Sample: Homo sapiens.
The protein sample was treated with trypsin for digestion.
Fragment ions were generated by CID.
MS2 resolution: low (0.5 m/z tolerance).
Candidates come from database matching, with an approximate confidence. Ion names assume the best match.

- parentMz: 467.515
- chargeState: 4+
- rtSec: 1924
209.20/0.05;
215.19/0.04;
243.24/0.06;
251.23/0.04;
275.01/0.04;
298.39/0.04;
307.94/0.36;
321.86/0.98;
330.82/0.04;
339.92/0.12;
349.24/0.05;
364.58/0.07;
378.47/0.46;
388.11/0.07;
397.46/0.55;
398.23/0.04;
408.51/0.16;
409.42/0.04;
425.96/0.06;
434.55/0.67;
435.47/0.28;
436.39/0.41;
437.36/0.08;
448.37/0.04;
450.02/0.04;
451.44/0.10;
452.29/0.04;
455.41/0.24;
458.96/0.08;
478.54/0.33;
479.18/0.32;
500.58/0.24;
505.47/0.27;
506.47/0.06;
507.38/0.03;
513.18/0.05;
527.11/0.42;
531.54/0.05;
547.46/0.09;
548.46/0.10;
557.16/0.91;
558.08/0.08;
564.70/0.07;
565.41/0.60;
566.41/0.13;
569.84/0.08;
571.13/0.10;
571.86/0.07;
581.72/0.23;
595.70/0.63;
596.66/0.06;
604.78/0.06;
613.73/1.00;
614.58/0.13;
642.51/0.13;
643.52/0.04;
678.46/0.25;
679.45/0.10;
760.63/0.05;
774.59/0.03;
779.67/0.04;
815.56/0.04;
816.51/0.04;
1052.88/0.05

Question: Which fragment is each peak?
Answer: y11++ at 613.73; b3++ at 321.86; y10++ at 557.16; b1 at 434.55; b8++ at 595.70; y5 at 565.41; b8+++ at 397.46; b4++ at 378.47; b7++ at 527.11; y4 at 436.39; b2 at 505.47; y6 at 678.46; y9++ at 500.58; y12+++ at 455.41; y7++ at 408.51; y5 isotope at 566.41; b3 at 642.51; y6++ at 339.92; y6 isotope at 679.45; y5-H2O at 547.46; y4 isotope at 437.36; b2 isotope at 506.47; b7 at 1052.88; y3 at 349.24; y7 at 815.56; b3 isotope at 643.52

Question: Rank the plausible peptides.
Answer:
1. [TMTpro]-EAHLLALHIESSSR	99%